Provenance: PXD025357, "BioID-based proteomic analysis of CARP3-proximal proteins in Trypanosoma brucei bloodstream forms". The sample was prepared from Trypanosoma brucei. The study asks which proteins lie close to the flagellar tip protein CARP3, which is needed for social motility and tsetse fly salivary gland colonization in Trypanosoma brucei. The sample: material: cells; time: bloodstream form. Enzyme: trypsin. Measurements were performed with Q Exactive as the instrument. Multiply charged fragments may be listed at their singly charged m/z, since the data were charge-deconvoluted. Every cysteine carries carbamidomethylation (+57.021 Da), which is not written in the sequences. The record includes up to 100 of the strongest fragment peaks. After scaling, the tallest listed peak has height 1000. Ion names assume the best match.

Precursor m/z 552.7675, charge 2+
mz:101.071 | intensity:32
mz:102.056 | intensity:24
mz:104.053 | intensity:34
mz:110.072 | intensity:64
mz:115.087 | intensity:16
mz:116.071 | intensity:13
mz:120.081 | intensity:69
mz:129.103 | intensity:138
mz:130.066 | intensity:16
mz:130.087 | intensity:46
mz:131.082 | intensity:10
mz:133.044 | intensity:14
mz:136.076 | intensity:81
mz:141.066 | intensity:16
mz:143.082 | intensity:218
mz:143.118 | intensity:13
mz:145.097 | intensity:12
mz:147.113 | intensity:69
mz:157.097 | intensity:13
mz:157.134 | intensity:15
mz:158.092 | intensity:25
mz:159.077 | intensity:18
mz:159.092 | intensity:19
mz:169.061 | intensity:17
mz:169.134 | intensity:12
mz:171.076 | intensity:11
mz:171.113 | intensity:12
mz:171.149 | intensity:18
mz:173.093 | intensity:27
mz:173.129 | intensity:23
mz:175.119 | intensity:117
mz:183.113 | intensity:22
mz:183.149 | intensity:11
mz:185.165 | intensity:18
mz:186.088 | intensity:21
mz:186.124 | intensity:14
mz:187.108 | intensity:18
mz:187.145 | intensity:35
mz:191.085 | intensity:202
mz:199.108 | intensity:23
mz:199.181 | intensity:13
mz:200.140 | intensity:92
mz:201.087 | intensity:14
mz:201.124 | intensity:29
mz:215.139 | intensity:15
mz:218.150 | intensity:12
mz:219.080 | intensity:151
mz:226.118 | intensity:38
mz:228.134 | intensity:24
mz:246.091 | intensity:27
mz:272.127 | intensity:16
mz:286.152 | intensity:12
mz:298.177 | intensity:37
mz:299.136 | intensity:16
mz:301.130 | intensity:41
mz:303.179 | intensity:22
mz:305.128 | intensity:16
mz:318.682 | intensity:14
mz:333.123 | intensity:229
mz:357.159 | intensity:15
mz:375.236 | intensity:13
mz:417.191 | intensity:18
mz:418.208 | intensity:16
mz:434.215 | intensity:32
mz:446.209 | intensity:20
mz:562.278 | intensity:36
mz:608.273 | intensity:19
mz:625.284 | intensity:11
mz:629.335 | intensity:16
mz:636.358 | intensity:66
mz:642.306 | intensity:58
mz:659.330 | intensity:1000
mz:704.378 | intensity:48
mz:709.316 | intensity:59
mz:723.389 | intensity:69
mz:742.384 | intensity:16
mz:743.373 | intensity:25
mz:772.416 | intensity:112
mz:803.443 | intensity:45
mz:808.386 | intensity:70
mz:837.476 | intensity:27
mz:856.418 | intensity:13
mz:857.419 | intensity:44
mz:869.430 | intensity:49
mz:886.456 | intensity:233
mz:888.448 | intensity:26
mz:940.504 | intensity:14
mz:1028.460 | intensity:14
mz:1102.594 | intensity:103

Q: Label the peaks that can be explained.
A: y1 +R = 175.119, y2 +Q = 303.179, y3 +M = 434.215, y4 +Q = 562.278, y5 +P = 659.330, y6 +L = 772.416, y7 +N = 886.456, b2 +SM = 219.080, b3 +N = 333.123, b4 +L = 446.209, y1-17 = 158.092, y2-17 = 286.152, y3-17 = 417.191, y5-17 = 642.306, y7-17 = 869.430, a2 = 191.085, a3 = 305.128, NL-28 internal = 200.140, PQ internal = 226.118, NL internal = 228.134, MN internal = 246.091, PQM internal = 357.159, immonium Q = 101.071, immonium M = 104.053

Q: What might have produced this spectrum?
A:
1. SMNLPQMQR: near certain

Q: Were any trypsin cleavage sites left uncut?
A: Zero.

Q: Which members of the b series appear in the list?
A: b2, b3 and b4.

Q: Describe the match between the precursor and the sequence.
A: The computed m/z is 552.7681; the error is therefore -1.0 ppm.